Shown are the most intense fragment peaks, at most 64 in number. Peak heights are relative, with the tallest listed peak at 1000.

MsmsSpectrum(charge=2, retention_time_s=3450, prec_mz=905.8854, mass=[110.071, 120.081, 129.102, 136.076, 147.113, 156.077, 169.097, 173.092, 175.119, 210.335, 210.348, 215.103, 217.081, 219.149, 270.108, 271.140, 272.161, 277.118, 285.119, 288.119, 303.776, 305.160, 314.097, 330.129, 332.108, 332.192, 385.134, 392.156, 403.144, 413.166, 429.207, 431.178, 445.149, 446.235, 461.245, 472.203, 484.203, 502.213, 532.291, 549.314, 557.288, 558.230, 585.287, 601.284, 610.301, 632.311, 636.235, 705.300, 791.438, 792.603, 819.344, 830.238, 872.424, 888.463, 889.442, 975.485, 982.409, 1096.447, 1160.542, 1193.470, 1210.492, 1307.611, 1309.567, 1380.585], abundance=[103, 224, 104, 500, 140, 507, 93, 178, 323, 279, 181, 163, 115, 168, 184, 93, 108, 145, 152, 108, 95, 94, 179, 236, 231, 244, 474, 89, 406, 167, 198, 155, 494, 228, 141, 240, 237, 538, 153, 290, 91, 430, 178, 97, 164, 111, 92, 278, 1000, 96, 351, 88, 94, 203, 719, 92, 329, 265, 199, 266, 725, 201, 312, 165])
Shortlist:
- VDDTAVNNYNFLC[+57.0215]EH 0.99
Modified residues: carbamidomethylation on C13; Precursor error: -3.6 ppm; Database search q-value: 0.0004; Protein: Vitelline membrane outer layer protein 1 homolog (LOC116292777, A0A6P8HLZ2); Neutral mass: 1809.756 Da; Cleavage: one end was not made by the enzyme; Order taken from the database: V1-D2
Ions assigned:
imm(H)	110.071
imm(F)	120.081
imm(Y)	136.076
y1	156.077
internal-TA	173.092
b2	215.103
internal-DT	217.081
internal-DTA-H2O	270.108
internal-TAV	272.161
y2	285.119
internal-DTA	288.119
internal-DDT-H2O	314.097
b3	330.129
internal-DDT	332.108
internal-NNY	392.156
internal-DDTA	403.144
b4-H2O	413.166
b4	431.178
y3	445.149
b5-H2O	484.203
b5	502.213
y4	558.230
b6	601.284
y5	705.300
y6	819.344
y7	982.409
y8	1096.447
y9-NH3	1193.470
y9	1210.492
y10	1309.567
y11	1380.585

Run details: Biological source: Actinia fragacea. Sample conditions: material: nematocysts; extract: SDT buffer protein extract, trypsin digest. For digestion, trypsin was used. The data come from Q Exactive HF.